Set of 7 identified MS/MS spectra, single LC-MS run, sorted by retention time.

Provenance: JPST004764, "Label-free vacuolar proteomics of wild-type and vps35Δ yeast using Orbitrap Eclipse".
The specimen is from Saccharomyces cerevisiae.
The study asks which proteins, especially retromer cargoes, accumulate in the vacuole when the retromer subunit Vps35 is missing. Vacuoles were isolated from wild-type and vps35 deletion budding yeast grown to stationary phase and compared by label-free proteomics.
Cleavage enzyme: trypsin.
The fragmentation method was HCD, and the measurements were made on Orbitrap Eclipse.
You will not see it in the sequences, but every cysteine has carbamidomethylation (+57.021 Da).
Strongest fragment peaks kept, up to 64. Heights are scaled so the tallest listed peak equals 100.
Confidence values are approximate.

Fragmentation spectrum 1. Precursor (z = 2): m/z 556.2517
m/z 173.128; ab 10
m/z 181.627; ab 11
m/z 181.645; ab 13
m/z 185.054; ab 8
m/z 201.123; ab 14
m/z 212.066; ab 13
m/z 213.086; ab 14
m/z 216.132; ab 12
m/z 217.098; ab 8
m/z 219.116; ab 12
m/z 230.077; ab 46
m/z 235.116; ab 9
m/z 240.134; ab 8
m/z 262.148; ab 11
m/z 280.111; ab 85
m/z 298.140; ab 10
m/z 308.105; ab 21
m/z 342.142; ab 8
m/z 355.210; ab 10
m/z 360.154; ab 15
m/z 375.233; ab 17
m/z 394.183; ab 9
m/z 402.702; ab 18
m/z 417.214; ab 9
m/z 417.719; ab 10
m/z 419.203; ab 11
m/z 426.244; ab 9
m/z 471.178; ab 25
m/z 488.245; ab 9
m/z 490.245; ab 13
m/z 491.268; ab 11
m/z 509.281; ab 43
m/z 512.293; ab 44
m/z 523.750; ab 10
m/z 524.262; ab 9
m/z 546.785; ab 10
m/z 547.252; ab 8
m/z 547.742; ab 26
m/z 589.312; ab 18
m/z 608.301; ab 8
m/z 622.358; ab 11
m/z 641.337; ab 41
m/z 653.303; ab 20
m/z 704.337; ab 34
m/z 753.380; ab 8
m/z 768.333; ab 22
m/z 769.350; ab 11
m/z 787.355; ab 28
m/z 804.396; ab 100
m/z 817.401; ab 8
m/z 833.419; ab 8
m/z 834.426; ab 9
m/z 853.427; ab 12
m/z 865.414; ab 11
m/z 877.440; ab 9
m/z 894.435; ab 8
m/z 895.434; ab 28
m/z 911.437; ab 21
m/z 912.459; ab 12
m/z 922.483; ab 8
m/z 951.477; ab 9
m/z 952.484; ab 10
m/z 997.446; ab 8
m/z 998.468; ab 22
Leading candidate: CFYEHLSR
Assignment confidence: 99%
PTMs: only the fixed ones
Backbone bonds with an ion: 6 of 7
Fragment assignments:
m/z 173.128; ab 10; label n/a
m/z 181.627; ab 11; label n/a
m/z 181.645; ab 13; label n/a
m/z 185.054; ab 8; label n/a
m/z 201.123; ab 14; label n/a
m/z 212.066; ab 13; label n/a
m/z 213.086; ab 14; label n/a
m/z 216.132; ab 12; label n/a
m/z 217.098; ab 8; label n/a
m/z 219.116; ab 12; label n/a
m/z 230.077; ab 46; label n/a
m/z 235.116; ab 9; label n/a
m/z 240.134; ab 8; label n/a
m/z 262.148; ab 11; label y2
m/z 280.111; ab 85; label a2
m/z 298.140; ab 10; label n/a
m/z 308.105; ab 21; label b2
m/z 342.142; ab 8; label n/a
m/z 355.210; ab 10; label n/a
m/z 360.154; ab 15; label n/a
m/z 375.233; ab 17; label y3
m/z 394.183; ab 9; label y6-17^2
m/z 402.702; ab 18; label y6^2
m/z 417.214; ab 9; label n/a
m/z 417.719; ab 10; label n/a
m/z 419.203; ab 11; label n/a
m/z 426.244; ab 9; label n/a
m/z 471.178; ab 25; label n/a
m/z 488.245; ab 9; label n/a
m/z 490.245; ab 13; label n/a
m/z 491.268; ab 11; label n/a
m/z 509.281; ab 43; label n/a
m/z 512.293; ab 44; label y4
m/z 523.750; ab 10; label n/a
m/z 524.262; ab 9; label n/a
m/z 546.785; ab 10; label n/a
m/z 547.252; ab 8; label precursor-18^2
m/z 547.742; ab 26; label precursor-17^2
m/z 589.312; ab 18; label n/a
m/z 608.301; ab 8; label n/a
m/z 622.358; ab 11; label n/a
m/z 641.337; ab 41; label y5
m/z 653.303; ab 20; label n/a
m/z 704.337; ab 34; label n/a
m/z 753.380; ab 8; label n/a
m/z 768.333; ab 22; label n/a
m/z 769.350; ab 11; label n/a
m/z 787.355; ab 28; label n/a
m/z 804.396; ab 100; label y6
m/z 817.401; ab 8; label n/a
m/z 833.419; ab 8; label n/a
m/z 834.426; ab 9; label n/a
m/z 853.427; ab 12; label n/a
m/z 865.414; ab 11; label n/a
m/z 877.440; ab 9; label n/a
m/z 894.435; ab 8; label n/a
m/z 895.434; ab 28; label n/a
m/z 911.437; ab 21; label n/a
m/z 912.459; ab 12; label n/a
m/z 922.483; ab 8; label n/a
m/z 951.477; ab 9; label y7
m/z 952.484; ab 10; label y7 isotope
m/z 997.446; ab 8; label n/a
m/z 998.468; ab 22; label n/a

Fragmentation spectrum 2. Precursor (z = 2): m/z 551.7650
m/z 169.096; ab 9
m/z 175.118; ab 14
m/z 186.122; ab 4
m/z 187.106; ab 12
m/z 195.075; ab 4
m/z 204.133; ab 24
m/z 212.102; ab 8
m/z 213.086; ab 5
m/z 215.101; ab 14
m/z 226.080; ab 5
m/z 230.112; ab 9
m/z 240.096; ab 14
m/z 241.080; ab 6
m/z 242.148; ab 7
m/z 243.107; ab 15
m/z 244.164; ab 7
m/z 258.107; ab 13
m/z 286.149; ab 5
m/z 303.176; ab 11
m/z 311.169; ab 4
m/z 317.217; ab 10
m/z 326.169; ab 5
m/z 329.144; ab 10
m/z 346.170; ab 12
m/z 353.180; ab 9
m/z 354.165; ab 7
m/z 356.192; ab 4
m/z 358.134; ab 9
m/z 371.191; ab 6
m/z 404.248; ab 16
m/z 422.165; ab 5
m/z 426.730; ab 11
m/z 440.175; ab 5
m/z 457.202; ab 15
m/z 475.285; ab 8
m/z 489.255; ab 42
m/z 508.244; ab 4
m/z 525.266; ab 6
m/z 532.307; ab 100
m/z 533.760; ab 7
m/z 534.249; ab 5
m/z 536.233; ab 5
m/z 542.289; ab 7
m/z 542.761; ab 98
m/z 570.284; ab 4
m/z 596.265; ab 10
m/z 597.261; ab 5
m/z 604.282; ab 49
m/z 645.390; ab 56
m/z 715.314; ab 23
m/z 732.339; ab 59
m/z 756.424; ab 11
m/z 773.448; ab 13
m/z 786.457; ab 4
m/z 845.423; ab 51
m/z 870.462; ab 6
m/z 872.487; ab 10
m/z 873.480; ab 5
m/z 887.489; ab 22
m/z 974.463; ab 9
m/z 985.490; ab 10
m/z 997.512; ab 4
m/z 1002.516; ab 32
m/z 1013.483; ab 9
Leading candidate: QEIQDWQR
Assignment confidence: 99%
PTMs: none
Backbone bonds with an ion: 7 of 7
Fragment assignments:
m/z 169.096; ab 9; label n/a
m/z 175.118; ab 14; label y1
m/z 186.122; ab 4; label n/a
m/z 187.106; ab 12; label n/a
m/z 195.075; ab 4; label n/a
m/z 204.133; ab 24; label n/a
m/z 212.102; ab 8; label n/a
m/z 213.086; ab 5; label n/a
m/z 215.101; ab 14; label n/a
m/z 226.080; ab 5; label n/a
m/z 230.112; ab 9; label a2
m/z 240.096; ab 14; label b2-18
m/z 241.080; ab 6; label b2-17
m/z 242.148; ab 7; label int IQ
m/z 243.107; ab 15; label n/a
m/z 244.164; ab 7; label n/a
m/z 258.107; ab 13; label b2
m/z 286.149; ab 5; label y2-17
m/z 303.176; ab 11; label y2
m/z 311.169; ab 4; label n/a
m/z 317.217; ab 10; label n/a
m/z 326.169; ab 5; label n/a
m/z 329.144; ab 10; label n/a
m/z 346.170; ab 12; label n/a
m/z 353.180; ab 9; label b3-18
m/z 354.165; ab 7; label b3-17
m/z 356.192; ab 4; label n/a
m/z 358.134; ab 9; label n/a
m/z 371.191; ab 6; label b3
m/z 404.248; ab 16; label n/a
m/z 422.165; ab 5; label n/a
m/z 426.730; ab 11; label n/a
m/z 440.175; ab 5; label n/a
m/z 457.202; ab 15; label n/a
m/z 475.285; ab 8; label n/a
m/z 489.255; ab 42; label y3
m/z 508.244; ab 4; label n/a
m/z 525.266; ab 6; label n/a
m/z 532.307; ab 100; label n/a
m/z 533.760; ab 7; label n/a
m/z 534.249; ab 5; label n/a
m/z 536.233; ab 5; label n/a
m/z 542.289; ab 7; label n/a
m/z 542.761; ab 98; label precursor-18^2
m/z 570.284; ab 4; label n/a
m/z 596.265; ab 10; label b5-18
m/z 597.261; ab 5; label n/a
m/z 604.282; ab 49; label y4
m/z 645.390; ab 56; label n/a
m/z 715.314; ab 23; label y5-17
m/z 732.339; ab 59; label y5
m/z 756.424; ab 11; label n/a
m/z 773.448; ab 13; label n/a
m/z 786.457; ab 4; label n/a
m/z 845.423; ab 51; label y6
m/z 870.462; ab 6; label n/a
m/z 872.487; ab 10; label n/a
m/z 873.480; ab 5; label n/a
m/z 887.489; ab 22; label n/a
m/z 974.463; ab 9; label y7
m/z 985.490; ab 10; label n/a
m/z 997.512; ab 4; label n/a
m/z 1002.516; ab 32; label n/a
m/z 1013.483; ab 9; label n/a
Another precursor seems to contribute: VDNQIGASIGK [z=2] - 204.133: y2, 215.101: b2, 317.217: y3, 329.144: b3, 404.248: y4, 457.202: b4, 475.285: y5, 532.307: y6, 570.284: b5, 645.390: y7, 773.448: y8, 887.489: y9, 1002.516: y10

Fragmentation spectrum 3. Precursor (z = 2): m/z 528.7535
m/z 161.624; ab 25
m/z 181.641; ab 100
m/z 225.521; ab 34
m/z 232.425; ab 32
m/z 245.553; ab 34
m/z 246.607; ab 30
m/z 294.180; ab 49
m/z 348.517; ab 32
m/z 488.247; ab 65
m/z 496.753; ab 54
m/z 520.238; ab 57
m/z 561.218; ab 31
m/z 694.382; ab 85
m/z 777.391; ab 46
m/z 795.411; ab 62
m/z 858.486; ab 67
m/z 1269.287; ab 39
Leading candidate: M(ox)NTADTLFK
Assignment confidence: 90%
PTMs: oxidation on M1
Backbone bonds with an ion: 3 of 8
Fragment assignments:
m/z 161.624; ab 25; label n/a
m/z 181.641; ab 100; label n/a
m/z 225.521; ab 34; label n/a
m/z 232.425; ab 32; label n/a
m/z 245.553; ab 34; label n/a
m/z 246.607; ab 30; label n/a
m/z 294.180; ab 49; label y2
m/z 348.517; ab 32; label n/a
m/z 488.247; ab 65; label n/a
m/z 496.753; ab 54; label precursor-64^2
m/z 520.238; ab 57; label precursor-17^2
m/z 561.218; ab 31; label n/a
m/z 694.382; ab 85; label y6
m/z 777.391; ab 46; label n/a
m/z 795.411; ab 62; label y7
m/z 858.486; ab 67; label n/a
m/z 1269.287; ab 39; label n/a

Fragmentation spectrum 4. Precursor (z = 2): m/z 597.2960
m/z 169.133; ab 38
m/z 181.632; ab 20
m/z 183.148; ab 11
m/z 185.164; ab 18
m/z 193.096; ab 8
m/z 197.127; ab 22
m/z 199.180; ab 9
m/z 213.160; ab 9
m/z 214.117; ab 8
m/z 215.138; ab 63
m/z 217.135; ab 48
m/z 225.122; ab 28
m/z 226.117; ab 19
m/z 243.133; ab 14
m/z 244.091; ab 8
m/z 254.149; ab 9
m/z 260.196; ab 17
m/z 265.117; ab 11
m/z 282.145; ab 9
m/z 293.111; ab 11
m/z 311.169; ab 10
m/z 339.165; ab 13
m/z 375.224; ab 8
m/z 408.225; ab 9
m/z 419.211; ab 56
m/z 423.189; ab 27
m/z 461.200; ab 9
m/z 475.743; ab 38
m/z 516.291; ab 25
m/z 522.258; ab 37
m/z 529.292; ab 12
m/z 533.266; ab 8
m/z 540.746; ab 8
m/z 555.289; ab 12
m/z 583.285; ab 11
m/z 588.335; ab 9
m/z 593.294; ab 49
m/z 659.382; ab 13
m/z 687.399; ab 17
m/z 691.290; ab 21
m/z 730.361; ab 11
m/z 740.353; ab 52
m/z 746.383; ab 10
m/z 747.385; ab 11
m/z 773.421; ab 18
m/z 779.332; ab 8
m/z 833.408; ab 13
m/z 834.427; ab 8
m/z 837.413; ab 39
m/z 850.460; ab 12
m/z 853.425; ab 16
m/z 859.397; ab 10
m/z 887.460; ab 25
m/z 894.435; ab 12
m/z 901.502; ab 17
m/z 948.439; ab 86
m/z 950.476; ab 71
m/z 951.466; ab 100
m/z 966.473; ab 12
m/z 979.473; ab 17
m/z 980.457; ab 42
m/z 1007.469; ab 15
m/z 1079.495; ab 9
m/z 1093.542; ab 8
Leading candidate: ELGGPFAVM(ox)EK
Assignment confidence: 99%
PTMs: oxidation on M9
Backbone bonds with an ion: 6 of 10
Fragment assignments:
m/z 169.133; ab 38; label n/a
m/z 181.632; ab 20; label n/a
m/z 183.148; ab 11; label n/a
m/z 185.164; ab 18; label n/a
m/z 193.096; ab 8; label n/a
m/z 197.127; ab 22; label n/a
m/z 199.180; ab 9; label n/a
m/z 213.160; ab 9; label n/a
m/z 214.117; ab 8; label n/a
m/z 215.138; ab 63; label a2
m/z 217.135; ab 48; label n/a
m/z 225.122; ab 28; label b2-18
m/z 226.117; ab 19; label n/a
m/z 243.133; ab 14; label b2
m/z 244.091; ab 8; label n/a
m/z 254.149; ab 9; label n/a
m/z 260.196; ab 17; label n/a
m/z 265.117; ab 11; label n/a
m/z 282.145; ab 9; label b3-18
m/z 293.111; ab 11; label n/a
m/z 311.169; ab 10; label n/a
m/z 339.165; ab 13; label b4-18
m/z 375.224; ab 8; label n/a
m/z 408.225; ab 9; label n/a
m/z 419.211; ab 56; label y7^2
m/z 423.189; ab 27; label y3
m/z 461.200; ab 9; label n/a
m/z 475.743; ab 38; label n/a
m/z 516.291; ab 25; label n/a
m/z 522.258; ab 37; label y4
m/z 529.292; ab 12; label n/a
m/z 533.266; ab 8; label n/a
m/z 540.746; ab 8; label n/a
m/z 555.289; ab 12; label n/a
m/z 583.285; ab 11; label b6-18
m/z 588.335; ab 9; label n/a
m/z 593.294; ab 49; label y5
m/z 659.382; ab 13; label n/a
m/z 687.399; ab 17; label n/a
m/z 691.290; ab 21; label n/a
m/z 730.361; ab 11; label n/a
m/z 740.353; ab 52; label n/a
m/z 746.383; ab 10; label n/a
m/z 747.385; ab 11; label n/a
m/z 773.421; ab 18; label y7-64
m/z 779.332; ab 8; label n/a
m/z 833.408; ab 13; label n/a
m/z 834.427; ab 8; label n/a
m/z 837.413; ab 39; label y7
m/z 850.460; ab 12; label n/a
m/z 853.425; ab 16; label n/a
m/z 859.397; ab 10; label n/a
m/z 887.460; ab 25; label y9-64
m/z 894.435; ab 12; label y8
m/z 901.502; ab 17; label n/a
m/z 948.439; ab 86; label n/a
m/z 950.476; ab 71; label n/a
m/z 951.466; ab 100; label n/a
m/z 966.473; ab 12; label n/a
m/z 979.473; ab 17; label n/a
m/z 980.457; ab 42; label n/a
m/z 1007.469; ab 15; label n/a
m/z 1079.495; ab 9; label n/a
m/z 1093.542; ab 8; label n/a

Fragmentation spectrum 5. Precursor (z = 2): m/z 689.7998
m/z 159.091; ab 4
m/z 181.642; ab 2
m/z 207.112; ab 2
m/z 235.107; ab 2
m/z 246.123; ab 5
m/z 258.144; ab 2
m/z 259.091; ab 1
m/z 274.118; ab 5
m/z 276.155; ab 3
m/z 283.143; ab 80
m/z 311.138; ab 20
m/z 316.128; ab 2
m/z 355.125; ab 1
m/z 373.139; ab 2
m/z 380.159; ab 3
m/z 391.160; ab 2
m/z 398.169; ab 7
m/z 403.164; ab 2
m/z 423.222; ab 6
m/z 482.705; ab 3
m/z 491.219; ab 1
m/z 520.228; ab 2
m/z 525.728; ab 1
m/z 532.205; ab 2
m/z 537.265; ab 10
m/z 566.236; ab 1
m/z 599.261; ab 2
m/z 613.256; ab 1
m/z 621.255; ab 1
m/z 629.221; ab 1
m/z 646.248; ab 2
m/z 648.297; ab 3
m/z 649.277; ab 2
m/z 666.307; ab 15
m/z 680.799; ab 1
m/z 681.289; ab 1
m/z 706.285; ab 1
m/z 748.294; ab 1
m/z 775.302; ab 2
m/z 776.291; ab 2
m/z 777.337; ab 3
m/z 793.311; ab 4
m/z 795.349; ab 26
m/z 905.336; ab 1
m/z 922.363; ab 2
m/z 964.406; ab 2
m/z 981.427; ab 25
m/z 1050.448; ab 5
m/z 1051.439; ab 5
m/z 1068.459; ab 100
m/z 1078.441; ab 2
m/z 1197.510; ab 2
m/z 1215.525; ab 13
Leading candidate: YFSWEENFEK
Assignment confidence: 99%
PTMs: none
Backbone bonds with an ion: 8 of 9
Fragment assignments:
m/z 159.091; ab 4; label imm(W)
m/z 181.642; ab 2; label n/a
m/z 207.112; ab 2; label int FS-28
m/z 235.107; ab 2; label int FS
m/z 246.123; ab 5; label int SW-28
m/z 258.144; ab 2; label y2-18
m/z 259.091; ab 1; label int EE
m/z 274.118; ab 5; label int SW
m/z 276.155; ab 3; label y2
m/z 283.143; ab 80; label a2
m/z 311.138; ab 20; label b2
m/z 316.128; ab 2; label int WE
m/z 355.125; ab 1; label n/a
m/z 373.139; ab 2; label n/a
m/z 380.159; ab 3; label b3-18
m/z 391.160; ab 2; label int ENF
m/z 398.169; ab 7; label b3
m/z 403.164; ab 2; label n/a
m/z 423.222; ab 6; label y3
m/z 482.705; ab 3; label y7-17^2
m/z 491.219; ab 1; label y7^2
m/z 520.228; ab 2; label n/a
m/z 525.728; ab 1; label y8-18^2
m/z 532.205; ab 2; label int SWEE
m/z 537.265; ab 10; label y4
m/z 566.236; ab 1; label b4-18
m/z 599.261; ab 2; label y9-18^2
m/z 613.256; ab 1; label n/a
m/z 621.255; ab 1; label n/a
m/z 629.221; ab 1; label n/a
m/z 646.248; ab 2; label n/a
m/z 648.297; ab 3; label y5-18
m/z 649.277; ab 2; label y5-17
m/z 666.307; ab 15; label y5
m/z 680.799; ab 1; label precursor-18^2
m/z 681.289; ab 1; label precursor-17^2
m/z 706.285; ab 1; label n/a
m/z 748.294; ab 1; label n/a
m/z 775.302; ab 2; label n/a
m/z 776.291; ab 2; label n/a
m/z 777.337; ab 3; label y6-18
m/z 793.311; ab 4; label n/a
m/z 795.349; ab 26; label y6
m/z 905.336; ab 1; label n/a
m/z 922.363; ab 2; label n/a
m/z 964.406; ab 2; label y7-17
m/z 981.427; ab 25; label y7
m/z 1050.448; ab 5; label y8-18
m/z 1051.439; ab 5; label y8-17
m/z 1068.459; ab 100; label y8
m/z 1078.441; ab 2; label n/a
m/z 1197.510; ab 2; label y9-18
m/z 1215.525; ab 13; label y9

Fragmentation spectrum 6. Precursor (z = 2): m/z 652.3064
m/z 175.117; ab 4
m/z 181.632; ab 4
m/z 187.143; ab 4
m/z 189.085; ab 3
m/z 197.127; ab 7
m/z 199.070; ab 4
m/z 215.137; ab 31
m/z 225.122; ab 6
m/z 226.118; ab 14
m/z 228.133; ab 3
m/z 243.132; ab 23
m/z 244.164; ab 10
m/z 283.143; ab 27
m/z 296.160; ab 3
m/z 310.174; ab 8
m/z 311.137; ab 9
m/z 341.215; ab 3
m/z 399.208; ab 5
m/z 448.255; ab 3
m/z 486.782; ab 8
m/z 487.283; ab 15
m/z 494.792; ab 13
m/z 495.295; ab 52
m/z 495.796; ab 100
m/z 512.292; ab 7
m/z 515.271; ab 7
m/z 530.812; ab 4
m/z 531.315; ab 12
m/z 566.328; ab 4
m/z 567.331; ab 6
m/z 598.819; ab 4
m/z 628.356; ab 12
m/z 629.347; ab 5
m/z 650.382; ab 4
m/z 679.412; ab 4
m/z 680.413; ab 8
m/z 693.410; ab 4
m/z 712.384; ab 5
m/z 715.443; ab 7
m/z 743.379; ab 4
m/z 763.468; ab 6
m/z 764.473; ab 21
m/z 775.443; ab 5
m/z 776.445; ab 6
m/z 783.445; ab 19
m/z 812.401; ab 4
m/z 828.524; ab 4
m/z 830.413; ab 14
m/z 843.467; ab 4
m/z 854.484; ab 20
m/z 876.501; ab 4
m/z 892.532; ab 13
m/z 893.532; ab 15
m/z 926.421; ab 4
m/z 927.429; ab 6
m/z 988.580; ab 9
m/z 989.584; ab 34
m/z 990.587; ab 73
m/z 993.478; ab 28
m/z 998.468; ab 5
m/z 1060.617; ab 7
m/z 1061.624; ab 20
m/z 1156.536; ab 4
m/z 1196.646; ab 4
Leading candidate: FYYSDIGPWR
Assignment confidence: 90%
PTMs: none
Backbone bonds with an ion: 7 of 9
Fragment assignments:
m/z 175.117; ab 4; label y1
m/z 181.632; ab 4; label n/a
m/z 187.143; ab 4; label n/a
m/z 189.085; ab 3; label n/a
m/z 197.127; ab 7; label n/a
m/z 199.070; ab 4; label n/a
m/z 215.137; ab 31; label n/a
m/z 225.122; ab 6; label n/a
m/z 226.118; ab 14; label n/a
m/z 228.133; ab 3; label n/a
m/z 243.132; ab 23; label n/a
m/z 244.164; ab 10; label n/a
m/z 283.143; ab 27; label a2
m/z 296.160; ab 3; label n/a
m/z 310.174; ab 8; label n/a
m/z 311.137; ab 9; label b2
m/z 341.215; ab 3; label n/a
m/z 399.208; ab 5; label n/a
m/z 448.255; ab 3; label n/a
m/z 486.782; ab 8; label n/a
m/z 487.283; ab 15; label n/a
m/z 494.792; ab 13; label n/a
m/z 495.295; ab 52; label n/a
m/z 495.796; ab 100; label n/a
m/z 512.292; ab 7; label n/a
m/z 515.271; ab 7; label y4
m/z 530.812; ab 4; label n/a
m/z 531.315; ab 12; label n/a
m/z 566.328; ab 4; label n/a
m/z 567.331; ab 6; label n/a
m/z 598.819; ab 4; label n/a
m/z 628.356; ab 12; label y5
m/z 629.347; ab 5; label n/a
m/z 650.382; ab 4; label n/a
m/z 679.412; ab 4; label n/a
m/z 680.413; ab 8; label n/a
m/z 693.410; ab 4; label n/a
m/z 712.384; ab 5; label n/a
m/z 715.443; ab 7; label n/a
m/z 743.379; ab 4; label y6
m/z 763.468; ab 6; label n/a
m/z 764.473; ab 21; label n/a
m/z 775.443; ab 5; label n/a
m/z 776.445; ab 6; label n/a
m/z 783.445; ab 19; label n/a
m/z 812.401; ab 4; label y7-18
m/z 828.524; ab 4; label n/a
m/z 830.413; ab 14; label y7
m/z 843.467; ab 4; label n/a
m/z 854.484; ab 20; label n/a
m/z 876.501; ab 4; label n/a
m/z 892.532; ab 13; label n/a
m/z 893.532; ab 15; label n/a
m/z 926.421; ab 4; label n/a
m/z 927.429; ab 6; label n/a
m/z 988.580; ab 9; label n/a
m/z 989.584; ab 34; label n/a
m/z 990.587; ab 73; label n/a
m/z 993.478; ab 28; label y8
m/z 998.468; ab 5; label n/a
m/z 1060.617; ab 7; label n/a
m/z 1061.624; ab 20; label n/a
m/z 1156.536; ab 4; label y9
m/z 1196.646; ab 4; label n/a

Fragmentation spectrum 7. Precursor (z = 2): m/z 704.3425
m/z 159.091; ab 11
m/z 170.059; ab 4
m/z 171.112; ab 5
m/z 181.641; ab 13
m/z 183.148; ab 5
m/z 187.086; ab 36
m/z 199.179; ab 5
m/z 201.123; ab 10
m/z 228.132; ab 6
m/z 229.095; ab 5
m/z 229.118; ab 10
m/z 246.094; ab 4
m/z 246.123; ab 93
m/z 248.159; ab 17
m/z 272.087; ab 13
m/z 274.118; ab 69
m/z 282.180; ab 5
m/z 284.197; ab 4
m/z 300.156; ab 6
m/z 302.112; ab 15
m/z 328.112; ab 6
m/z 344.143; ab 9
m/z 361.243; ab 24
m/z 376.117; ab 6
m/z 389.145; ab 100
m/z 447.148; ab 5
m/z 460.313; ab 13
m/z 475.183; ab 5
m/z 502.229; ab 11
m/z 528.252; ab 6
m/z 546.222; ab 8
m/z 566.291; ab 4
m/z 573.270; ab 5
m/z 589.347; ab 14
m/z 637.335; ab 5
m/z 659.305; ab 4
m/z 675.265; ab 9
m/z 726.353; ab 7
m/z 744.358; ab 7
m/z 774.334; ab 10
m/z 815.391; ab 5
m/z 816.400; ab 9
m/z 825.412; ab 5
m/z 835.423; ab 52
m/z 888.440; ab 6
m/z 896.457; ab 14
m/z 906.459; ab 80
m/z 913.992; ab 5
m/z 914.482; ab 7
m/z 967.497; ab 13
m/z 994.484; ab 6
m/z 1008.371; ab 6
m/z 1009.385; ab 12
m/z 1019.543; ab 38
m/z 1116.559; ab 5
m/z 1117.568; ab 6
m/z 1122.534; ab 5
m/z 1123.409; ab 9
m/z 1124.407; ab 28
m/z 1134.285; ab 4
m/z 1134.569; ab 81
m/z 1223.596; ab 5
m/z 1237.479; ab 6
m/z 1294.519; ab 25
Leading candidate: SWDLAMDEVLTK
Assignment confidence: 99%
PTMs: none
Backbone bonds with an ion: 7 of 11
Fragment assignments:
m/z 159.091; ab 11; label imm(W)
m/z 170.059; ab 4; label n/a
m/z 171.112; ab 5; label n/a
m/z 181.641; ab 13; label n/a
m/z 183.148; ab 5; label n/a
m/z 187.086; ab 36; label n/a
m/z 199.179; ab 5; label n/a
m/z 201.123; ab 10; label int DL-28
m/z 228.132; ab 6; label n/a
m/z 229.095; ab 5; label n/a
m/z 229.118; ab 10; label int DL
m/z 246.094; ab 4; label n/a
m/z 246.123; ab 93; label a2
m/z 248.159; ab 17; label y2
m/z 272.087; ab 13; label n/a
m/z 274.118; ab 69; label b2
m/z 282.180; ab 5; label n/a
m/z 284.197; ab 4; label n/a
m/z 300.156; ab 6; label int DLA
m/z 302.112; ab 15; label int WD
m/z 328.112; ab 6; label n/a
m/z 344.143; ab 9; label int DEV
m/z 361.243; ab 24; label y3
m/z 376.117; ab 6; label int MDE
m/z 389.145; ab 100; label b3
m/z 447.148; ab 5; label n/a
m/z 460.313; ab 13; label y4
m/z 475.183; ab 5; label int MDEV
m/z 502.229; ab 11; label b4
m/z 528.252; ab 6; label n/a
m/z 546.222; ab 8; label n/a
m/z 566.291; ab 4; label n/a
m/z 573.270; ab 5; label b5
m/z 589.347; ab 14; label n/a
m/z 637.335; ab 5; label n/a
m/z 659.305; ab 4; label n/a
m/z 675.265; ab 9; label n/a
m/z 726.353; ab 7; label n/a
m/z 744.358; ab 7; label n/a
m/z 774.334; ab 10; label n/a
m/z 815.391; ab 5; label n/a
m/z 816.400; ab 9; label n/a
m/z 825.412; ab 5; label n/a
m/z 835.423; ab 52; label y7
m/z 888.440; ab 6; label y8-18
m/z 896.457; ab 14; label n/a
m/z 906.459; ab 80; label y8
m/z 913.992; ab 5; label n/a
m/z 914.482; ab 7; label n/a
m/z 967.497; ab 13; label n/a
m/z 994.484; ab 6; label n/a
m/z 1008.371; ab 6; label n/a
m/z 1009.385; ab 12; label n/a
m/z 1019.543; ab 38; label y9
m/z 1116.559; ab 5; label y10-18
m/z 1117.568; ab 6; label y10-18 isotope
m/z 1122.534; ab 5; label n/a
m/z 1123.409; ab 9; label n/a
m/z 1124.407; ab 28; label n/a
m/z 1134.285; ab 4; label n/a
m/z 1134.569; ab 81; label y10
m/z 1223.596; ab 5; label n/a
m/z 1237.479; ab 6; label n/a
m/z 1294.519; ab 25; label n/a